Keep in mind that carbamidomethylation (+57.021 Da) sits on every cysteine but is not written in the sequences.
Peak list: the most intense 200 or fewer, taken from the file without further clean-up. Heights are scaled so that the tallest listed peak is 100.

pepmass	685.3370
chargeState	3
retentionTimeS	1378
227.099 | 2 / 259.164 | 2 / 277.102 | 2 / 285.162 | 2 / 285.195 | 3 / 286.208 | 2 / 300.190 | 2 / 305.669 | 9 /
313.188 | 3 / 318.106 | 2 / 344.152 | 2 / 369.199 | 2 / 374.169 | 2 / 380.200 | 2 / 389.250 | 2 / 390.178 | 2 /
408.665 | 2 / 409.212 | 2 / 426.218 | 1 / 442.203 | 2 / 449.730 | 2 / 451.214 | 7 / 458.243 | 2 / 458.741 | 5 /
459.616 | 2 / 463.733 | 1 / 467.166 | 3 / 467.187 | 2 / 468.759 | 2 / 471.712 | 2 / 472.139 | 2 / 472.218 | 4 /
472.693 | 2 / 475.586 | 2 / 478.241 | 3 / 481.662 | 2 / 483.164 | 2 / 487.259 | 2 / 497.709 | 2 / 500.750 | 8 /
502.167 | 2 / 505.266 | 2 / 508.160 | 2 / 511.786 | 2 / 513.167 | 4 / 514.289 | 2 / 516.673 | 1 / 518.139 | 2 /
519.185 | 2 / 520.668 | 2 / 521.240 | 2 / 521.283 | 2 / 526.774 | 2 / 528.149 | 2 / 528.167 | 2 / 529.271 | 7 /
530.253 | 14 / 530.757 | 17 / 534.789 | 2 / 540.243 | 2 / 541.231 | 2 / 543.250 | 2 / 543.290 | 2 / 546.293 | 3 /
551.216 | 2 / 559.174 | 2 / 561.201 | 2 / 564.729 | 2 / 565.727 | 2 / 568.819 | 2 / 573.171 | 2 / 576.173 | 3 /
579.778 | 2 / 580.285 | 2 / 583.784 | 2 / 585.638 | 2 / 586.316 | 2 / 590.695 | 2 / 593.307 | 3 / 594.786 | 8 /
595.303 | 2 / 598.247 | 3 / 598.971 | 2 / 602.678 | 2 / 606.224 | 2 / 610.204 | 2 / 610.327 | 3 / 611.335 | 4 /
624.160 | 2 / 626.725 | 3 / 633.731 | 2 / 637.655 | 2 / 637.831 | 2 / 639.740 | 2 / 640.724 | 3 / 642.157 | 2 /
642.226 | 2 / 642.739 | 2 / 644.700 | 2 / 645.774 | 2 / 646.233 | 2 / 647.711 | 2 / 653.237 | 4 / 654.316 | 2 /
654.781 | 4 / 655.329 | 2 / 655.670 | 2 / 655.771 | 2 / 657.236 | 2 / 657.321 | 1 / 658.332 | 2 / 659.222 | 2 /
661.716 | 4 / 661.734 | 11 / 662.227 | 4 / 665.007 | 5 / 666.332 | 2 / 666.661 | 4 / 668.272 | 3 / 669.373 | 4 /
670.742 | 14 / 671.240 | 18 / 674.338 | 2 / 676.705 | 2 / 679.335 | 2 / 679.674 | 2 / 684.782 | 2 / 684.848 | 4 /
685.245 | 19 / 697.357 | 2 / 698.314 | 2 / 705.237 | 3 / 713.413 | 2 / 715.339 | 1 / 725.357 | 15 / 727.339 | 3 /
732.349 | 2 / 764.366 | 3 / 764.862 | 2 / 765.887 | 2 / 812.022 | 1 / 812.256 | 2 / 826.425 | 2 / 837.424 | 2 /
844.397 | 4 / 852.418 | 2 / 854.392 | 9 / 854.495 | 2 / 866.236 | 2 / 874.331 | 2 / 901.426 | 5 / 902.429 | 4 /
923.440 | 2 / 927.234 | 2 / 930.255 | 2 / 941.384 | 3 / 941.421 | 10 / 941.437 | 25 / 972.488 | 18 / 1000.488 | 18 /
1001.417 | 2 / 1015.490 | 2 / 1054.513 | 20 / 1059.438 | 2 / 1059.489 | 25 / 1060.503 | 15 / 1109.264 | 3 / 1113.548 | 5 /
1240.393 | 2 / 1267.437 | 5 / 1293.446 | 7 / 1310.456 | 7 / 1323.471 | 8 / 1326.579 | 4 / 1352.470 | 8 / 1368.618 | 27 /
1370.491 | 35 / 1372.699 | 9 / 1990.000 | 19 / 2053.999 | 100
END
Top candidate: GSDLRPAM[+15.9949]GVLSEDGSYKR
Match probability: 90%
PTMs: oxidation on M8 | Molecular formula: C85H140N26O31S | Precursor mass error: -0.3 ppm | Bond coverage: 10 of 18 | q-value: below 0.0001 | From protein: DNA-directed RNA polymerase subunit beta' (rpoC, Q9AAU1) | Residues: 1063-1081 | Order not fixed by the main ion series: S2-R5, P6-A7, G15-R19
Fragment assignments: y5 = 610.327; y5²⁺ = 305.669; y6 = 725.357; y7 = 854.392; y8 = 941.437; y9 = 1054.513; y12²⁺ = 679.335; y18³⁺ = 666.332; b5 = 529.271; b7 = 697.357; b8 = 844.397; b9 = 901.426; b9²⁺ = 451.214; b10 = 1000.488; b10²⁺ = 500.750; y5-NH3 = 593.307; y8-H2O = 923.440; b9-CH4SO = 837.424; b9-H2O²⁺ = 442.203; a10 = 972.488; precursor = 2053.999; y18³⁺ 13C = 666.661; b9 13C = 902.429

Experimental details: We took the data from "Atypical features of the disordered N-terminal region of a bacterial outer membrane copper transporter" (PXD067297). Derived from Caulobacter vibrioides NA1000. Sample details: strain: NA1000; medium: PYE. Digestion protease: trypsin. Instrument | timsTOF Pro.